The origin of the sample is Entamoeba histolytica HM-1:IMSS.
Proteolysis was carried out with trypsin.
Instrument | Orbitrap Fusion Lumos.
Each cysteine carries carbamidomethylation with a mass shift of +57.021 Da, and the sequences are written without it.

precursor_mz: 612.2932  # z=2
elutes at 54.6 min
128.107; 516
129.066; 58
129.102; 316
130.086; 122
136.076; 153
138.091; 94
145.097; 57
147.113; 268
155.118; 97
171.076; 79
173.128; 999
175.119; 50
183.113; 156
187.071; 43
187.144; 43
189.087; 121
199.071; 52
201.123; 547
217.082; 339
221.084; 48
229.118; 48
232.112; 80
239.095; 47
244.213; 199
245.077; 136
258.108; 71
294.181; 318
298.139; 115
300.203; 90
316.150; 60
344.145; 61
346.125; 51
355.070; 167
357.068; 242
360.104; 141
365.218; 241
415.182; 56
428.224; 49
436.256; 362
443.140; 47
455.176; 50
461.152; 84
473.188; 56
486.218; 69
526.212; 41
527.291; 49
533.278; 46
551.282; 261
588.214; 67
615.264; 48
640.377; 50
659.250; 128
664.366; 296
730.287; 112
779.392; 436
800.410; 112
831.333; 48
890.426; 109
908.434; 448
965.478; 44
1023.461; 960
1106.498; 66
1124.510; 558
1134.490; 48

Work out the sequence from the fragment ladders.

The neutral mass calculated from the precursor m/z 612.2932 and charge 2+ is 1222.572 Da.

For the y series, read from the C-terminus and start from water plus a proton (19.018):
y1 147.113: +128.095 = K
y2 294.181: +147.068 = F
y3 365.218: +71.037 = A
y4 436.256: +71.038 = A
y5 551.282: +115.026 = D
y6 664.366: +113.084 = L/I
y7 779.392: +115.026 = D
y8 908.434: +129.042 = E
y9 1023.461: +115.027 = D
y10 1124.510: +101.049 = T
From the last y ion up to MH+: 99.07 = V

Start at 1.007 (a proton) and follow the b series from the N-terminus:
b2 201.123: +200.116 = a gap (could be L/I + S, or T + V, in either order)
b3 316.150: +115.027 = D

The matched peptide reads VTDEDLDAAFK and has a calculated mass of 1222.572 Da. Telling L from I takes more than these masses.

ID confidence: 99%
Fragment annotation: 129.102 y1-H2O, 130.086 y1-NH3, 147.113 y1, 173.128 a2, 183.113 b2-H2O, 187.071 internal DA, 189.087 internal TD-CO, 199.071 internal TD-H2O, 201.123 b2, 217.082 internal TD, 229.118 internal DL, 245.077 internal DE, 258.108 internal DAA, 294.181 y2, 298.139 b3-H2O, 316.150 b3, 344.145 internal DLD, 346.125 internal TDE, 360.104 internal DED, 365.218 y3, 415.182 internal DLDA, 436.256 y4, 461.152 internal TDED, 473.188 internal DEDL, 551.282 y5, 664.366 y6, 779.392 y7, 890.426 y8-H2O, 908.434 y8, 1023.461 y9, 1106.498 y10-H2O, 1124.510 y10